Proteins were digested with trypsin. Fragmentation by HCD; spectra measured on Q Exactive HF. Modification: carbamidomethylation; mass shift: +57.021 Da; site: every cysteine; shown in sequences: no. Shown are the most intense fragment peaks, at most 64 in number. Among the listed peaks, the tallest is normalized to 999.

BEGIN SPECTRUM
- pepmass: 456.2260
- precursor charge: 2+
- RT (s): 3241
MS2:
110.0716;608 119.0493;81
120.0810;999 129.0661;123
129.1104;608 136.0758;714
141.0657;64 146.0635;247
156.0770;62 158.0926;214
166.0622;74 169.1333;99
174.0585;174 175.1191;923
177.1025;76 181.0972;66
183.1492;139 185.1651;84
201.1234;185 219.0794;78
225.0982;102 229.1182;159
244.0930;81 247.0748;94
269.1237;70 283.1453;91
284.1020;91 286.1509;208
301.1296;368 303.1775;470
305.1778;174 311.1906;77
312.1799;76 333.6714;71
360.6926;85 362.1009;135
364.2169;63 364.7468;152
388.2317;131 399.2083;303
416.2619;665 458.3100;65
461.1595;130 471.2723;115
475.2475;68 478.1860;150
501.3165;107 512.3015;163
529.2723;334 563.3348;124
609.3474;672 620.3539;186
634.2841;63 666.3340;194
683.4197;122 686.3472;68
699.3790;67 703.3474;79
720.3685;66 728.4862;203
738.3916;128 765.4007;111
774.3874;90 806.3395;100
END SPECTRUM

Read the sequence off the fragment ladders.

The uncharged mass of the precursor at m/z 456.2260 (2+) is 910.437 Da.

Stepping through the y ions from the C-terminus, beginning from water plus a proton (19.018):
y1 175.1191: +156.1013 = R
y2 312.1799: +137.0608 = H
y3 399.2083: +87.0284 = S
y5 609.3474: +210.1391 = a gap (could be L/I + P, in either order)
y6 738.3916: +129.0442 = E
Final y -> MH+: 173.05 = M with the terminal +42.01

What the steps support is [Acetyl]-ME[210.1391 Da]SHR; they leave the rest open.

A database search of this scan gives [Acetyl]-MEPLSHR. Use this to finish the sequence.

PL weighs 210.137, for the gap of 210.1391.
The peptide's calculated mass is 910.433 Da.

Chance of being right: 0.99
Peak assignments: 175.12 [y1]; 609.35 [y5]; 110.07 [immonium H]; 399.21 [y3]; 146.06 [a1]; 158.09 [y1-17]; 174.06 [b1]; 305.18 [y5(2+)]; 738.39 [y6]; 360.69 [y6-18(2+)]; 312.18 [y2]